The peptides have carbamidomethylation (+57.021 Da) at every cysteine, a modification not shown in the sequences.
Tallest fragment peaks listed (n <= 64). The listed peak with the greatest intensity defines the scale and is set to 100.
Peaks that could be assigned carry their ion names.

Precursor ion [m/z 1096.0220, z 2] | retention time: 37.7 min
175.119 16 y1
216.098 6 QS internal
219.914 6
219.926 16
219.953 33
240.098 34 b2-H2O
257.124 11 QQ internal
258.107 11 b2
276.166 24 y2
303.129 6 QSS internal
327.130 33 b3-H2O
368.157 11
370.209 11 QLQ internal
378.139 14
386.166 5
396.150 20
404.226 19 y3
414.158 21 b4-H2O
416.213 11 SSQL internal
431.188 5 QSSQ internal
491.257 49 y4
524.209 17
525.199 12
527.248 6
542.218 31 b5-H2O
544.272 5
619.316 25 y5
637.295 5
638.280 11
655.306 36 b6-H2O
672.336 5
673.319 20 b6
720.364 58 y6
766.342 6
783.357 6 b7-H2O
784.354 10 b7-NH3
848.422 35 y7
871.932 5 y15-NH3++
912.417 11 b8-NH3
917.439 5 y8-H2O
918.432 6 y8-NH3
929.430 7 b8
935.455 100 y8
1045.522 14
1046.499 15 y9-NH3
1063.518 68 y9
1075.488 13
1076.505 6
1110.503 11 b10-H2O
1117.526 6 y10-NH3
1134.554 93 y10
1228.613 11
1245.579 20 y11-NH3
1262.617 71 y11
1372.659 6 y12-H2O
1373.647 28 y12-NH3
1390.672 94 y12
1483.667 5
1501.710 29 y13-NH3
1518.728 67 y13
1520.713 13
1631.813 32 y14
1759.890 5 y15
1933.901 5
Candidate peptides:
1. EQSSQLQQQAQSQTQSQTR: 99%
Formula: C85H143N31O37
Monoisotopic mass: 2190.0261 Da
Protein's organism: Drosophila melanogaster
Observed mass: 2190.029 Da
Residues whose order the peaks leave open: E1-Q2

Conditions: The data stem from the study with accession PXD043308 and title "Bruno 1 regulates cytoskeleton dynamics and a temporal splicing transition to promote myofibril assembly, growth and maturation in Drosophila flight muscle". This one is from Drosophila melanogaster. Recorded for this sample: material: flight muscle. Enzyme used for proteolysis: trypsin. Acquired on Q Exactive HF with HCD.